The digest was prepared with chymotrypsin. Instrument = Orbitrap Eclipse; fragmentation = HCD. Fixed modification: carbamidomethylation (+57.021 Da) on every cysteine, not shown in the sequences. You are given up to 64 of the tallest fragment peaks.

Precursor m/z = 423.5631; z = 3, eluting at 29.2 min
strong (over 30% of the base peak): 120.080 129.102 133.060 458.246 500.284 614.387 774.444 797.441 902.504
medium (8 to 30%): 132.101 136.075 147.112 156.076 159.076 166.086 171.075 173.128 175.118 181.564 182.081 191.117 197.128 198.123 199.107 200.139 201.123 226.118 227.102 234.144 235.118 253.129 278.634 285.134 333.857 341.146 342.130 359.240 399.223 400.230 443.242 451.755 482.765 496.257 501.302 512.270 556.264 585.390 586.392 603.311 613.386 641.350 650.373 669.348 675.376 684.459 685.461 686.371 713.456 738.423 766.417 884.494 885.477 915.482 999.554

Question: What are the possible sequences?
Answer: FHRDLKPENL
ID confidence: high, 99%
Alternative assignments: n/a

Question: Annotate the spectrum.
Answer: F immonium = 120.080, b6 = 797.441, b4 = 556.264, b5 = 669.348, y1 = 132.101, b8 2+ = 512.270, b2 = 285.134, a5 = 641.350, b4 2+ = 278.634, b6 2+ = 399.223

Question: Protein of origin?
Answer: Serine/threonine-protein kinase ICK (CILK1, Q9UPZ9), residues 122 to 131.